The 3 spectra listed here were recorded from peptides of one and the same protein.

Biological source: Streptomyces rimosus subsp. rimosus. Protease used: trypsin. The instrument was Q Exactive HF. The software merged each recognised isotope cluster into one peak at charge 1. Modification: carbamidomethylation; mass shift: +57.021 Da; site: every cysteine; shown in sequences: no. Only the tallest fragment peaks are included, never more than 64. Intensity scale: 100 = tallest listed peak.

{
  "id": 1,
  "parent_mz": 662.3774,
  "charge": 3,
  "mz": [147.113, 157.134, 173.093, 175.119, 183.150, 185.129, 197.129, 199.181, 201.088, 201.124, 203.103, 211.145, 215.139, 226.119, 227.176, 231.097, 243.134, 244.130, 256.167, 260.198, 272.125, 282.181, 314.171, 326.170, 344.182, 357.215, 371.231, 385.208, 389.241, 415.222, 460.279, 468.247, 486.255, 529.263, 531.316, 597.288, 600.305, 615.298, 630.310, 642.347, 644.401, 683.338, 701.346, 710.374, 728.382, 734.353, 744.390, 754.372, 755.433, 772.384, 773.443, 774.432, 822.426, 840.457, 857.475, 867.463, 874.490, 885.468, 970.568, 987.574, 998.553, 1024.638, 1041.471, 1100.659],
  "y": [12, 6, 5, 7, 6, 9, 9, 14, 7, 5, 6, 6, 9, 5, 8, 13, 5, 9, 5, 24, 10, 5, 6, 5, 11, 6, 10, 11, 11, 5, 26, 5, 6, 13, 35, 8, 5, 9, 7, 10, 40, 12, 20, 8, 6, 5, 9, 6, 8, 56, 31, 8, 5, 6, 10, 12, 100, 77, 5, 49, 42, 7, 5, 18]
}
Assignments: y1 at 147.11, y2 at 260.20, y3 at 389.24, y4 at 460.28, y5 at 531.32, y6 at 644.40, y7 at 773.44, y8 at 874.49, y9 at 987.57, y10 at 1100.66, b2 at 244.13, b5 at 529.26, b6 at 630.31, b7 at 701.35, b8 at 772.38, b9 at 885.47, b10 at 998.55, y3-H2O at 371.23, y7-H2O at 755.43, b2-H2O at 226.12, b7-H2O at 683.34, b8-H2O at 754.37, b9-H2O at 867.46, a8 at 744.39, a9 at 857.48, internal AL-CO at 157.13, internal TA at 173.09, internal AL at 185.13, internal IT-H2O at 197.13, internal LL-CO at 199.18, internal AE at 201.09, internal TE-CO at 203.10, internal IT at 215.14, internal LL at 227.18, internal TE at 231.10, internal EL at 243.13, internal AAL at 256.17, internal AAE at 272.13, internal ELA at 314.17, internal ITE-H2O at 326.17, internal ITE at 344.18, internal ITAA at 357.22, internal ELAA at 385.21, internal TELA at 415.22
Proposed peptide: DKDGITAALLITELAAELK
Est. probability: 0.99

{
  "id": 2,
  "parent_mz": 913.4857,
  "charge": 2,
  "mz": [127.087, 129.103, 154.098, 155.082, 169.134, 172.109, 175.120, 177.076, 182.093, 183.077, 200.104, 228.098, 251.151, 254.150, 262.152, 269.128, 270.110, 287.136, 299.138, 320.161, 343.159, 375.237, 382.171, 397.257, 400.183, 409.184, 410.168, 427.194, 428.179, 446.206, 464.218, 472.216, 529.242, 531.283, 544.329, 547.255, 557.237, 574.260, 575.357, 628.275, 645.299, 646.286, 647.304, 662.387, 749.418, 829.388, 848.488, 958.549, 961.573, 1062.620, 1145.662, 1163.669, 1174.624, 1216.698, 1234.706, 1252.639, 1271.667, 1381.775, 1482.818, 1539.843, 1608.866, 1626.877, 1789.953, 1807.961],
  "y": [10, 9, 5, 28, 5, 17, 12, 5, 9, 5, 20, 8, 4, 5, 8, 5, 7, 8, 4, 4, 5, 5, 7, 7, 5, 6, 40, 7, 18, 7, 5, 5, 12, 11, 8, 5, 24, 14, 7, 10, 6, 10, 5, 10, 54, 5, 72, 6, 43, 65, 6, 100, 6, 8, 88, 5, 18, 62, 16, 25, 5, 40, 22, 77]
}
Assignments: y1 at 175.12, y2 at 262.15, y3 at 375.24, y5 at 575.36, y6 at 662.39, y7 at 749.42, y8 at 848.49, y9 at 961.57, y10 at 1062.62, y11 at 1163.67, y12 at 1234.71, y13 at 1381.78, y14 at 1482.82, y15 at 1539.84, y16 at 1626.88, b2 at 200.10, b3 at 287.14, y11-H2O at 1145.66, y12-H2O at 1216.70, y16-H2O at 1608.87, b2-H2O at 182.09, b2-NH3 at 183.08, b3-H2O at 269.13, b3-NH3 at 270.11, b5-H2O at 427.19, b5-NH3 at 428.18, b6-H2O at 574.26, b7-H2O at 645.30, b7-NH3 at 646.29, a2 at 172.11, internal TFA at 320.16
Proposed peptide: QASGTFATTIVSSSLLSR
Est. probability: 0.99

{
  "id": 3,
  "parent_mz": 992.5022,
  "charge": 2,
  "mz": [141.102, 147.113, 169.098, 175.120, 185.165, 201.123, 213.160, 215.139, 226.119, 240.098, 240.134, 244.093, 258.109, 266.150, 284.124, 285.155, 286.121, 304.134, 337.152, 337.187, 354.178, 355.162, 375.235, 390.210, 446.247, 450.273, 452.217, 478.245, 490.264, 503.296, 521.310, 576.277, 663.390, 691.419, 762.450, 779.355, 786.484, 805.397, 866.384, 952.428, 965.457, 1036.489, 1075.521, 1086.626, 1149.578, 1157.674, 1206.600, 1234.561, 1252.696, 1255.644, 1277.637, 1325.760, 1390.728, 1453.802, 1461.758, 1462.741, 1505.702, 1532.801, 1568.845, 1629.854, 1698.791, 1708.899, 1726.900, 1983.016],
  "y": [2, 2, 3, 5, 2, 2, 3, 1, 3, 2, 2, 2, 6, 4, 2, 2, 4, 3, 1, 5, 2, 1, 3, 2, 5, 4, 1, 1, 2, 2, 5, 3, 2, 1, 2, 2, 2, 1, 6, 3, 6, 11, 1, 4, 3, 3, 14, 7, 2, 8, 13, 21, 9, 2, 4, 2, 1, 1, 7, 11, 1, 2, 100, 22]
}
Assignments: y1 at 175.12, y3 at 375.24, y4 at 490.26, y7 at 779.36, y8 at 866.38, y9 at 965.46, y10 at 1036.49, y11 at 1149.58, y12 at 1206.60, y13 at 1277.64, y14 at 1390.73, y15 at 1461.76, y16 at 1532.80, y17 at 1629.85, y18 at 1726.90, b2 at 258.11, b3 at 355.16, b4 at 452.22, y18-H2O at 1708.90, b2-H2O at 240.10, b3-H2O at 337.15, b6-H2O at 576.28, internal PA-CO at 141.10, internal PA at 169.10, internal LS at 201.12, internal QP at 226.12, internal PAA at 240.13, internal PPA at 266.15, internal PPAA at 337.19, internal PPAAL at 450.27, internal PPAALA at 521.31
Proposed peptide: EQPPAALAGLAVSSSDDLSR
Est. probability: 0.99

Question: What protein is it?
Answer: Phosphomannomutase (SRIMR7_14780, A0ABY3Z1I0).

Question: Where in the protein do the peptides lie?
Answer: QASGTFATTIVSSSLLSR (336-353), DKDGITAALLITELAAELK (397-415), EQPPAALAGLAVSSSDDLSR (459-478).

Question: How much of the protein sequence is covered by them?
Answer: Out of 557 residues, 57; that is 10%.